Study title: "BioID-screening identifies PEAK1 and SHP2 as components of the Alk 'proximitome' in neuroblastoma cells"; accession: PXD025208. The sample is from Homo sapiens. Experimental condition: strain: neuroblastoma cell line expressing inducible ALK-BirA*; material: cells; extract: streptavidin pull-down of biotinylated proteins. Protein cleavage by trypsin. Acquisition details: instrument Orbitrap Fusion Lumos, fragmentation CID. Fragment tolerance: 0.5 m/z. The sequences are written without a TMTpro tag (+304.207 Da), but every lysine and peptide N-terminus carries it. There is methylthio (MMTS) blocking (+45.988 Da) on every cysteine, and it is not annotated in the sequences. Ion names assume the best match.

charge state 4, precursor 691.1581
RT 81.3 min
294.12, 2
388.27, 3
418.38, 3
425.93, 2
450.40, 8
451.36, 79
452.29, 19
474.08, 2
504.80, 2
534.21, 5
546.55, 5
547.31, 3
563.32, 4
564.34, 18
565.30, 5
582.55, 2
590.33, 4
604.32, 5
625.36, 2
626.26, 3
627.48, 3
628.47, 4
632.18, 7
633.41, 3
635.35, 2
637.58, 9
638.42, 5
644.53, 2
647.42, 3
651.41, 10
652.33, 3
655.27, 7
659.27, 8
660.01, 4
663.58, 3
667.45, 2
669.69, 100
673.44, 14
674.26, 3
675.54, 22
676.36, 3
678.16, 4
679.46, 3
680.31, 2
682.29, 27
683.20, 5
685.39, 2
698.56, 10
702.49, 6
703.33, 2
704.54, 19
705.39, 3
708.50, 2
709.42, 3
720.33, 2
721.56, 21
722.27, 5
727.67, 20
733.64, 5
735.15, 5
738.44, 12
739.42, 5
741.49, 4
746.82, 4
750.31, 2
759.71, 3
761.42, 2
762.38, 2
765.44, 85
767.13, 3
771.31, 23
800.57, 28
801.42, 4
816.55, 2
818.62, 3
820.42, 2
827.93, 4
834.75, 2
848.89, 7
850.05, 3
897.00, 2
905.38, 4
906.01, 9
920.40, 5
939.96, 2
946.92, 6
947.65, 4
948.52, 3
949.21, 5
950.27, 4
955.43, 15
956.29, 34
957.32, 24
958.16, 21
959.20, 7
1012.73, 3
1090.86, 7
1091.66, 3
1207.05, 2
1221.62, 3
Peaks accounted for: y1 = 451.36; y2 = 564.34; y3 = 651.41; y4 = 738.44; y10++ = 704.54; b1 = 418.38; b9++ = 800.57; b11++ = 906.01; b12++ = 956.29; y4-NH3 = 721.56; y1 isotope = 452.29; y2 isotope = 565.30; y3 isotope = 652.33; y4 isotope = 739.42
Suggested sequence: LQGGKDFNMPLTISSLK
Estimated probability: 99%
Other candidates: none close
Chemical formula: C106[13C]21H212N24[15N]6O34S
Error: +0.1 ppm
Share of listed intensity explained: 30%
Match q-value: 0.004
Taxon: Homo sapiens
Order taken from the database: Q2-F7, N8-M9, P10-L11